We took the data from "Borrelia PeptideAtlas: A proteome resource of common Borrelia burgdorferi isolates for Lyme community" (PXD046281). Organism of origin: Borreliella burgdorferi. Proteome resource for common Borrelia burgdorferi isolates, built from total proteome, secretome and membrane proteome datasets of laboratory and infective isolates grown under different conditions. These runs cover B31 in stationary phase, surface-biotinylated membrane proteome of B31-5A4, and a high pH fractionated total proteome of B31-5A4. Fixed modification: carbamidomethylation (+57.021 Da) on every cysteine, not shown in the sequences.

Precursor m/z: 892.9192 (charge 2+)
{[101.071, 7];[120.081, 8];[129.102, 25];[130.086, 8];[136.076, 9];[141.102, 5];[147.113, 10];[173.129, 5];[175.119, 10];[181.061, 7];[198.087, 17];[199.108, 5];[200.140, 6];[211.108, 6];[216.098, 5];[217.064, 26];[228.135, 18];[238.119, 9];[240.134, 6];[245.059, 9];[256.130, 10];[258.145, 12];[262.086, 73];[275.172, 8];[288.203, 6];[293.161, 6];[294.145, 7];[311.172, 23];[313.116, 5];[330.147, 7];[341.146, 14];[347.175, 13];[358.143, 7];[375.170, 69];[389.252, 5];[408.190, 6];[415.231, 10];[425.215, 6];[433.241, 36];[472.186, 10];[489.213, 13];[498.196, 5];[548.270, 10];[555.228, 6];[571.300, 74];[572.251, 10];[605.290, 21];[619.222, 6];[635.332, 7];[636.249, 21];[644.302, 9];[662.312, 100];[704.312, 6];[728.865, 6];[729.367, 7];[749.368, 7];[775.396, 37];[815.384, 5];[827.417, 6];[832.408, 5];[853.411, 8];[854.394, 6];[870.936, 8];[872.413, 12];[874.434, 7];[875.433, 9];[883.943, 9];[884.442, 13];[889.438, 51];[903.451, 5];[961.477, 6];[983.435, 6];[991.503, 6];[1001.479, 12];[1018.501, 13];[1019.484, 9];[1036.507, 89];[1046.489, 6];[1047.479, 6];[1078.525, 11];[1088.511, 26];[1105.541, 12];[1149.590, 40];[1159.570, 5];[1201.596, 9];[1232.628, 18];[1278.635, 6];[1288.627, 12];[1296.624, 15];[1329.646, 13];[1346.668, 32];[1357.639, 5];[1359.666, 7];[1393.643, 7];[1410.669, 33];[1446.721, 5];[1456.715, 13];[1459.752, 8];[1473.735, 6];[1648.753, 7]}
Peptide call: M[Oxidation]NINM[Oxidation]IFNIGGDGTQK
Probability correct: 0.99
Mods: oxidation on M1 and oxidation on M5
Monoisotopic mass: 1783.8233 Da
Error: +0.3 ppm
Matched intensity: 64%
Precursor neutral mass: 1783.824 Da
Assignments: 662.312 [y7], 1036.507 [y10], 262.086 [b2], 375.170 [b3], 889.438 [y9], 1149.590 [y11], 775.396 [y8], 433.241 [y4], 1410.669 [y13], 1346.668 [y13-CH4SO], 129.102 [y1-H2O], 311.172 [b3-CH4SO], 605.290 [y6], 636.249 [b5], 1232.628 [y12-CH4SO], 228.135 [int. NI], 198.087 [b2-CH4SO], 1296.624 [y12], 489.213 [b4], 1018.501 [y10-H2O], 347.175 [a3], 258.145 [y2-NH3], 872.413 [y9-NH3], 147.113 [y1], 415.231 [y4-H2O], 548.270 [y5], 472.186 [b4-NH3], 572.251 [b5-CH4SO], 245.059 [b2-NH3], 644.302 [y7-H2O], 1019.484 [y10-NH3], 1459.752 [y14-CH4SO], 120.081 [imm F], 130.086 [y1-NH3], 275.172 [y2], 101.071 [imm Q], 1393.643 [y13-NH3], 358.143 [b3-NH3], 200.140 [int. NI-CO], 619.222 [b5-NH3], 425.215 [b4-CH4SO], 408.190 [int. M[Oxidation]IF], 832.408 [b7-CH4SO]